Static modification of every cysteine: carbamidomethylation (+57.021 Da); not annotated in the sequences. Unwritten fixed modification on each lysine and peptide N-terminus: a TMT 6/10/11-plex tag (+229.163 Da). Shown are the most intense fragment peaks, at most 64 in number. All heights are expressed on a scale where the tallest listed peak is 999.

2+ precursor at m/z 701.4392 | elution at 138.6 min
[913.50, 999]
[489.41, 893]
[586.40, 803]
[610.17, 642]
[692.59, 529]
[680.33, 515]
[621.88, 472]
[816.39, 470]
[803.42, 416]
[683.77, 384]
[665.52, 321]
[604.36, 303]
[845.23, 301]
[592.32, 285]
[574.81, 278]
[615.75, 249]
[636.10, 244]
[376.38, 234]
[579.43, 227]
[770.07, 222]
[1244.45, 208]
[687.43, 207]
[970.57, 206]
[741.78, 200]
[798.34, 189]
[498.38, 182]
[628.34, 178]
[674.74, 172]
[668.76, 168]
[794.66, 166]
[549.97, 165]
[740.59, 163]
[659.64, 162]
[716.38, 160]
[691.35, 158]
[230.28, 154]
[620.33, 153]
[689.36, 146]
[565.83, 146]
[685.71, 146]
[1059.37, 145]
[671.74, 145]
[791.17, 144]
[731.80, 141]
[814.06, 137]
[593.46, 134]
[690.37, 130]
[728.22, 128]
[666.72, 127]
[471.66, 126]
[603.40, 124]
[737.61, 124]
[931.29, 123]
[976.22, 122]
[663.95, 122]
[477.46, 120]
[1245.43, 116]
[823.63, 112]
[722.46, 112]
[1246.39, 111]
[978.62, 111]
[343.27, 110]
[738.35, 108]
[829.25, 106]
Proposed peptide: IQDLVDLK, probability 98%
Mods: only the fixed ones
Molecular formula: C58[13C]8H114N12[15N]2O18
Calculated mass: 1400.8645 Da
Precursor mass error: -0.4 ppm
Intensity explained: 30%
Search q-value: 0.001
From protein: WD repeat-containing protein 19 (WDR19, Q8NEZ3)
Position in protein: 300-307
Precursor neutral mass: 1400.864 Da
Order not shown by the fragments: Q2-D3, L4-V5
Fragment ions: 343.27 is b(1), 376.38 is y(1), 489.41 is y(2), 586.40 is b(3), 604.36 is y(3), 692.59 is parent-H2O^2, 798.34 is b(5), 816.39 is y(5), 913.50 is b(6)

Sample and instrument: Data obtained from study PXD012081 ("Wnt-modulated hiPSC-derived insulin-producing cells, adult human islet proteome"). Species: Homo sapiens. Recorded for this sample: run type: fraction series; material: hiPSC-derived pancreatic endocrine cells and adult pancreatic islets (mixed in TMT pool); extract: basic pH reversed-phase peptide fraction. The proteins had been digested by trypsin. Instrument: Orbitrap Fusion (fragmentation by CID). The fragment scans are low resolution (about ±0.5 m/z).